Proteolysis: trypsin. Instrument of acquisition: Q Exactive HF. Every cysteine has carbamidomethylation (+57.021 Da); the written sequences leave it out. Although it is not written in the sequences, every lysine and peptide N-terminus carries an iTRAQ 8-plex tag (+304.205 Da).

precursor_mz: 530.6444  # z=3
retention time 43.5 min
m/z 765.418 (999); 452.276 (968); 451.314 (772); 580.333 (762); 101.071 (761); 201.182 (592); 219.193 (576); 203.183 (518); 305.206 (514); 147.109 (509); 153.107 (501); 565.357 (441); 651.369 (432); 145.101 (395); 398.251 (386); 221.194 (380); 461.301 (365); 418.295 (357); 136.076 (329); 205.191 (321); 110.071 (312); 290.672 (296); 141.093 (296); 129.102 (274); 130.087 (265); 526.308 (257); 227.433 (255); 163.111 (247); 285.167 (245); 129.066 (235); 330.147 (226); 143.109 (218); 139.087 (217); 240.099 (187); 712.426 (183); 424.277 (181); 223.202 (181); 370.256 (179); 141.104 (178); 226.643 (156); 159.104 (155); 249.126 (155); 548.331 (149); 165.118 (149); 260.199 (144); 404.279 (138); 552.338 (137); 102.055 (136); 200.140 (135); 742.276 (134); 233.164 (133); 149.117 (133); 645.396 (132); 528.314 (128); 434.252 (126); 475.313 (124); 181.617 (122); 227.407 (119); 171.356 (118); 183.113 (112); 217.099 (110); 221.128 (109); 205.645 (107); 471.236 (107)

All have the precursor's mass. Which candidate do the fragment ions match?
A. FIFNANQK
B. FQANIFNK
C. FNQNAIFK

Choice B, FQANIFNK. Totals of matched b and y ions: 4 for A, 7 for B and 2 for C.

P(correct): 99%
Fragment annotation: 101.071 -> Imm-Q | 424.277 -> a1 | 451.314 -> y1 | 452.276 -> b1 | 548.331 -> y2-NH3 | 552.338 -> a2 | 565.357 -> y2 | 580.333 -> b2 | 651.369 -> b3 | 712.426 -> y3 | 765.418 -> b4